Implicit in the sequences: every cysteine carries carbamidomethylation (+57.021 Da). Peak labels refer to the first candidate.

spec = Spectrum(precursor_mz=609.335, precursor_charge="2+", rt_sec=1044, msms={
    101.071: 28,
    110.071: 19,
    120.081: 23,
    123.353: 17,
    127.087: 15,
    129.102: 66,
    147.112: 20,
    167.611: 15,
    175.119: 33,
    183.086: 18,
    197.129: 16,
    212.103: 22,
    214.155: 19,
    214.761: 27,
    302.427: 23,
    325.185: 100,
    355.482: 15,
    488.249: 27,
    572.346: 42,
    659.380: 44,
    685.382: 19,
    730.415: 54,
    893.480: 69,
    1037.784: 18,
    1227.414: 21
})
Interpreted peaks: y1 +R at 175.119, y5 at 572.346, y6 +S at 659.380, y7 +A at 730.415, y8 +Y at 893.480, b2 +[Delta:H(2)C(2)]-LG at 197.129, b3 +Q at 325.185, b4 +Y at 488.249, imm(Q) at 101.071
Interpretation: [Delta:H(2)C(2)]-LGQYASPTAKR (90%)
PTMs: an acetaldehyde adduct on the N-terminus; Calculated mass: 1216.6564 Da; Share of listed intensity explained: 54%; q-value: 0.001; Observed mass: 1216.655 Da

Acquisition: Taxon: Homo sapiens. The sample: material: synovial fluid; clinical group: knee osteoarthritis. Protease: trypsin. Instrument: Q Exactive HF-X (fragmentation by HCD).